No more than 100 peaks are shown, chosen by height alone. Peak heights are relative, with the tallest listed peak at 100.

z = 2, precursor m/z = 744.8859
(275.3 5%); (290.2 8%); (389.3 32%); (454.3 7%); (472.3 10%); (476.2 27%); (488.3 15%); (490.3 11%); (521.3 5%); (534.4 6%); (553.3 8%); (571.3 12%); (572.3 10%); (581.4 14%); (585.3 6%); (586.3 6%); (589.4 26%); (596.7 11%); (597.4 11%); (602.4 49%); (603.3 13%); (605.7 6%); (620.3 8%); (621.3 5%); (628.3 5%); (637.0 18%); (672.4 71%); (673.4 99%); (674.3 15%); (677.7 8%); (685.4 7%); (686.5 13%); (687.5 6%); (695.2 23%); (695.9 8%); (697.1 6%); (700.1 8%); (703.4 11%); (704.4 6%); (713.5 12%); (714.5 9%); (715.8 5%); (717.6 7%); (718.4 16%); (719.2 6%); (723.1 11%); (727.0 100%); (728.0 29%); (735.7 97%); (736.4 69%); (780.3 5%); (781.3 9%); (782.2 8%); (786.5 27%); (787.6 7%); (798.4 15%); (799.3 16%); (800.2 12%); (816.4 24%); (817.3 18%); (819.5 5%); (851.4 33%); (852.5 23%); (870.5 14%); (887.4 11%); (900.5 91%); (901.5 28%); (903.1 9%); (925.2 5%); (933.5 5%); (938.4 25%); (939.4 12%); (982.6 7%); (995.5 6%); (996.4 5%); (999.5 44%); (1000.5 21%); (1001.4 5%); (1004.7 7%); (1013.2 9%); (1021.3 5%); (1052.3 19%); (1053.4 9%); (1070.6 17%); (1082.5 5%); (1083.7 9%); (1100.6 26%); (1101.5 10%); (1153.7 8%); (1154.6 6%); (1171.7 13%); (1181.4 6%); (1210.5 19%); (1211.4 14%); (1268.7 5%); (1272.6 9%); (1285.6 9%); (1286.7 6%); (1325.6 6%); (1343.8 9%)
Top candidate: TDTTAVNLANVNAGK (99%)
Mods: none | Molecular formula: C61H105N19O24 | Calculated monoisotopic mass: 1487.7580 Da | Precursor error: -0.5 ppm | Share of listed intensity explained: 48% | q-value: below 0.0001 | Order not shown by the fragments: T1-D2, G14-K15
Peak identities:
| m/z | ion |
|---|---|
| 673.4 | y7 |
| 735.7 | precursor-H2O++ |
| 900.5 | y9 |
| 602.4 | y6 |
| 999.5 | y10 |
| 389.3 | y4 |
| 901.5 | y9 isotope |
| 786.5 | y8 |
| 589.4 | b6 |
| 1100.6 | b11 |
| 816.4 | b8 |
| 1000.5 | y10 isotope |
| 637.0 | y13++ |
| 1070.6 | y11 |
| 674.3 | y7 isotope |
| 798.4 | b8-H2O |
| 488.3 | y5 |
| 870.5 | b9-NH3 |
| 603.3 | y6 isotope |
| 1171.7 | y12 |
| 571.3 | b6-H2O |
| 887.4 | b9 |
| 490.3 | b5 |
| 703.4 | b7 |
| 1101.5 | b11 isotope |
| 1272.6 | y13 |
| 1285.6 | b13 |
| 290.2 | a3 |
| 787.6 | y8 isotope |
| 982.6 | y10-NH3 |
| 585.3 | y6-NH3 |
| 1325.6 | b14-NH3 |
| 1286.7 | b13 isotope |
| 704.4 | b7 isotope |
| 275.3 | y3 |
| 1268.7 | b13-NH3 |
| 1082.5 | b11-H2O |

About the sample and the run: The study covers Bathymodiolus thermophilus and Bathymodiolus azoricus. Sample details: material: gill tissue. Digestion enzyme: trypsin. MS2 resolution: low (0.5 m/z tolerance).